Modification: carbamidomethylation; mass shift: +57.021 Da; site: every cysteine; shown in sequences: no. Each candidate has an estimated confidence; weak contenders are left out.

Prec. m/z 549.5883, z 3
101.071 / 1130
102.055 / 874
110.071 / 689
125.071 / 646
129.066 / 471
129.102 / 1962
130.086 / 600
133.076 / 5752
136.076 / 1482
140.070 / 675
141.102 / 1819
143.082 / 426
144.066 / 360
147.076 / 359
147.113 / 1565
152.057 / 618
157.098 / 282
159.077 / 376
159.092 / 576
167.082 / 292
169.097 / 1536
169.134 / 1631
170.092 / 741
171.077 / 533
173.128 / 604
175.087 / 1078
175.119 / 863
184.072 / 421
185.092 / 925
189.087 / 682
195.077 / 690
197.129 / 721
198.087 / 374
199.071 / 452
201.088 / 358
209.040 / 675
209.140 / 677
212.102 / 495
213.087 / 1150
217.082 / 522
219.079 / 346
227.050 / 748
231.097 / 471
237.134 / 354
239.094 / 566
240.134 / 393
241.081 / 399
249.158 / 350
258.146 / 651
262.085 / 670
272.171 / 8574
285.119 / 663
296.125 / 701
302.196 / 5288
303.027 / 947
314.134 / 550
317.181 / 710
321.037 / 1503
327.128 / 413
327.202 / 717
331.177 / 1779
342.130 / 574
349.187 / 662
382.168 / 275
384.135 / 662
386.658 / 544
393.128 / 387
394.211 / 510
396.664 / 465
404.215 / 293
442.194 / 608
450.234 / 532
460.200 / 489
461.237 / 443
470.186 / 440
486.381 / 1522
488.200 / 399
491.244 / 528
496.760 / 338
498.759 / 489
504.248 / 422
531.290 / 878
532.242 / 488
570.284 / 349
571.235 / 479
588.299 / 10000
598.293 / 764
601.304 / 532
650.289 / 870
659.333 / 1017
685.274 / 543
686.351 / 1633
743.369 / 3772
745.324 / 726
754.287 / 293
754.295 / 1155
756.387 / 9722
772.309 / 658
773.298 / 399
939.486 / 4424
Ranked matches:
#1 QTEETNSTPAPSEQK: 0.99
Molecular formula: C66H107N19O30; Calculated mass: 1645.7431 Da; Matched intensity: 32%; Bonds covered: 7 of 14; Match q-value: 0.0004; Protein match: MARCKS-related protein 1-B (marcksl1b, Q6NWH2); Protein's organism: Danio rerio; Order not fixed by the main ion series: Q1-E4, T5-T8, E13-Q14
Fragment matches: {"147.113": "y1", "404.215": "y3", "491.244": "y4", "588.299": "y5", "659.333": "y6", "756.387": "y7", "488.200": "b4", "129.102": "y1-H2O", "130.086": "y1-NH3", "258.146": "y2-NH3", "570.284": "y5-H2O", "212.102": "b2-H2O", "213.087": "b2-NH3", "342.130": "b3-NH3", "470.186": "b4-H2O", "571.235": "b5-H2O", "685.274": "b6-H2O", "772.309": "b7-H2O", "773.298": "b7-NH3", "101.071": "a1", "460.200": "a4", "296.125": "int(PSE-H2O)", "314.134": "int(PSE)", "442.194": "int(PSEQ)", "102.055": "E immonium"}

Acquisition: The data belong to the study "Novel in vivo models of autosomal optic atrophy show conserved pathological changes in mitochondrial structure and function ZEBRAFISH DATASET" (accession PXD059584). Sample source (organism): Danio rerio. Conditions of this sample: material: larval heads. Digestion protease: trypsin. The mass spectrometer was Q Exactive. Multiply charged fragments may be listed at their singly charged m/z, since the data were charge-deconvoluted.